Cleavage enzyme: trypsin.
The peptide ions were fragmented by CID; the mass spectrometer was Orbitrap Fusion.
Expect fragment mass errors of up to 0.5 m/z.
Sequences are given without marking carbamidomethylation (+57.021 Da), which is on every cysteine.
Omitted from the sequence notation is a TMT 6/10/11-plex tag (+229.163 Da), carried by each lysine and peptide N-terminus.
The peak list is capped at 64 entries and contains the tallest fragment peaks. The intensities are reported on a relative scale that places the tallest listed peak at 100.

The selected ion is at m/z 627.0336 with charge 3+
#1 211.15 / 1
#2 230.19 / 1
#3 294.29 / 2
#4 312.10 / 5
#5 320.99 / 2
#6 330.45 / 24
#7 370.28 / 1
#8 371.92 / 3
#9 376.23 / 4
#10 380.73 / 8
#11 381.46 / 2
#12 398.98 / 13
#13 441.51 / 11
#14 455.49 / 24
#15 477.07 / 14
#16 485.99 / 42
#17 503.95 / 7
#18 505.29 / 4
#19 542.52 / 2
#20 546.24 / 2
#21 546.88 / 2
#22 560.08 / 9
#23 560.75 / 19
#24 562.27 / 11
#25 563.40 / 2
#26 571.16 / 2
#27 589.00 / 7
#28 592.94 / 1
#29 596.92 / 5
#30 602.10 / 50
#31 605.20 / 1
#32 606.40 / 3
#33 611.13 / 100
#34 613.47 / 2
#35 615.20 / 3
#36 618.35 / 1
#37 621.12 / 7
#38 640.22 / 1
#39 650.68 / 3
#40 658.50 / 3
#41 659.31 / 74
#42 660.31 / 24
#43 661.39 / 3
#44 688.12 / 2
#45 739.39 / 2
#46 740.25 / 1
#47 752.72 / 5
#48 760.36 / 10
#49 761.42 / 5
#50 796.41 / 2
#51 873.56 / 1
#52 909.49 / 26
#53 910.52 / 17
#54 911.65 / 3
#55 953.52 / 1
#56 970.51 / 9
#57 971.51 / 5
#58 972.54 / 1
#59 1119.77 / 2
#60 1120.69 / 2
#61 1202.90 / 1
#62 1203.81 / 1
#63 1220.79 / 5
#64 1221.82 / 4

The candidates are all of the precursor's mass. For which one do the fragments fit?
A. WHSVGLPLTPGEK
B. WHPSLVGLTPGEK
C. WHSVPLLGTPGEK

Select A (WHSVGLPLTPGEK). Ion matches (b and y): 27 for A, 17 for B and 18 for C.

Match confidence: 99%
Assigned peaks: y(4)++ at 330.45 | y(1)+ at 376.23 | y(5)++ at 380.73 | b(5)++ at 398.98 | b(6)++ at 455.49 | y(7)-H2O++ or y(7)-NH3++ at 477.07 | y(7)++ at 485.99 | b(7)++ at 503.95 | y(2)+ at 505.29 | y(8)++ at 542.52 | b(8)++ at 560.75 | y(3)+ at 562.27 | y(3)+ isotope at 563.40 | b(9)-H2O++ at 602.10 | b(9)++ at 611.13 | precursor-H2O+++ at 621.12 | y(4)+ at 659.31 | y(4)+ isotope at 660.31 | b(4)+ at 739.39 | y(5)+ at 760.36 | y(5)+ isotope at 761.42 | b(5)+ at 796.41 | b(6)+ at 909.49 | b(6)+ isotope at 910.52 | y(7)+ at 970.51 | y(7)+ isotope at 971.51 | b(9)+ at 1220.79 | b(9)+ isotope at 1221.82